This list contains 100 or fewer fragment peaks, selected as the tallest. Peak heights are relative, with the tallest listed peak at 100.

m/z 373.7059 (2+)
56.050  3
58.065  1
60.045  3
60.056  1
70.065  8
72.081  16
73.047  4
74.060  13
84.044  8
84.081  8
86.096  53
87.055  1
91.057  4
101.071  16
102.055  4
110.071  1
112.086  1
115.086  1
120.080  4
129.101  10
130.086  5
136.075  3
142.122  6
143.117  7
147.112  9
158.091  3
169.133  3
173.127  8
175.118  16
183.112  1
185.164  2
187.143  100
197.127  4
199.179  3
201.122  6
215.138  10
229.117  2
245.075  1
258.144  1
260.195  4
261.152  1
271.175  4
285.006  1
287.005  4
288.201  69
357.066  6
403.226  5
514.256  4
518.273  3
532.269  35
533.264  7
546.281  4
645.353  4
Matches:
#1 TLSNSPK - 45%
Observed mass: 745.397 Da
Interpreted peaks: 60.045 (imm(S)); 70.065 (imm(P)); 74.060 (a1); 84.081 (imm(K-NH3)); 86.096 (imm(L/I)); 87.055 (imm(N)); 129.101 (y1-H2O); 130.086 (y1-NH3); 147.112 (y1); 173.127 (LS-CO internal); 183.112 (LS-H2O internal); 187.143 (a2); 197.127 (b2-H2O); 201.122 (LS internal); 215.138 (b2); 514.256 (y5-H2O); 532.269 (y5); 645.353 (y6)

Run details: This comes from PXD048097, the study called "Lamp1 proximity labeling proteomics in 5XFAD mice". Sample: Mus musculus. The sample: treatment: proximity labeling with Lamp1 bait. Enzymatic digestion was performed using trypsin. MS instrument: Q Exactive | fragmentation: HCD.